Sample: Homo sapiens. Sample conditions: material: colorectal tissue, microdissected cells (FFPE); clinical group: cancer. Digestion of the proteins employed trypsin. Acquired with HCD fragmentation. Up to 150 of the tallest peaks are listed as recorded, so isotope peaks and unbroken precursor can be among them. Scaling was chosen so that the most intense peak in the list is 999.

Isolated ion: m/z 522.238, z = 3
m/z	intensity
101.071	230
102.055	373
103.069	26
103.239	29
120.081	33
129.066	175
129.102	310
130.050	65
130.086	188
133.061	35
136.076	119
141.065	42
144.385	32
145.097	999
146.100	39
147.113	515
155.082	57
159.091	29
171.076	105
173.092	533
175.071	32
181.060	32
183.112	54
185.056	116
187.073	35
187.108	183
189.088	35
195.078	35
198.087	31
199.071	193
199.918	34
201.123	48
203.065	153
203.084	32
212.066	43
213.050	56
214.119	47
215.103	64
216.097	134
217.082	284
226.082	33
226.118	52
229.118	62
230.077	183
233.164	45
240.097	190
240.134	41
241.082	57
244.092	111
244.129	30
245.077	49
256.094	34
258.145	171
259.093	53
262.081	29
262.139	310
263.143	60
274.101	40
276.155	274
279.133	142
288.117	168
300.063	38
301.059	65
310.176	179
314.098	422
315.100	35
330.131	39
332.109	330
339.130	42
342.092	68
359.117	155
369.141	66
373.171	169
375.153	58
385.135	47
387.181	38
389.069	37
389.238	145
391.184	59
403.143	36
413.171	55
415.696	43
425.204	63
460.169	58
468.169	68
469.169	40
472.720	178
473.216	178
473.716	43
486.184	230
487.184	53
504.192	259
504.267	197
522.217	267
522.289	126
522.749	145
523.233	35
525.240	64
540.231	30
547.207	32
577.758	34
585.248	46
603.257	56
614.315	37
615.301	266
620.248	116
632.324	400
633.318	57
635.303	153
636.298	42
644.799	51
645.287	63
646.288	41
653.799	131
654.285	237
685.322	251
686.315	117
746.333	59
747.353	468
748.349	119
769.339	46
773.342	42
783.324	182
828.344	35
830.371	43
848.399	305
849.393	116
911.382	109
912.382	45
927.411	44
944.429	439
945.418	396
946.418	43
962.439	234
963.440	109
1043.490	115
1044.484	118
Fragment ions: y_1 147.113 | y_2 276.155 | y_3 389.238 | y_4 504.267 | y_5 632.324 | y_6 747.353 | y_7 848.399 | y_8 962.439 | b_2 173.092 | b_3 288.117 | b_4 375.153 | b_5 504.192 | b_6 603.257 | y_1-H2O 129.102 | y_1-NH3 130.086 | y_2-H2O 258.145 | y_5-H2O 614.315 | y_5-NH3 615.301 | y_7-H2O 2+ 415.696 | y_8-H2O 944.429 | y_8-NH3 945.418 | y_8-H2O 2+ 472.720 | y_9-H2O 1043.490 | y_9-NH3 1044.484 | b_2-H2O 155.082 | b_5-H2O 486.184 | b_6-H2O 585.248 | a_2 145.097 | DS-CO internal 175.071 | DS-H2O internal 185.056 | AD internal 187.073 | SE-CO internal 189.088 | NT-H2O internal 198.087 | SE-H2O internal 199.071 | EV-CO internal 201.123 | DS internal 203.065 | VN internal 214.119 | NT internal 216.097 | SE internal 217.082 | EV internal 229.118 | DQ internal 244.092 | ADS-H2O internal 256.094 | ADS internal 274.101 | DSE-H2O internal 314.098 | DSE internal 332.109 | DQD internal 359.117 | ADSE internal 403.143 | TDQD internal 460.169 | immonium Q 101.071 | immonium E 102.055 | a_2 M+1 146.100 | DSE-H2O internal M+1 315.100 | b_5-H2O M+1 487.184 | y_8-NH3 M+1 946.418 | y_8 M+1 963.440
Hits:
#1 TADSEVNTDQDIEK | high
Chemical formula: C62H101N17O30
Monoisotopic mass: 1563.6900 Da
Explained intensity: 61%
Protein's organism: Homo sapiens
Precursor neutral mass: 1563.692 Da
Order not fixed by the main ion series: T1-A2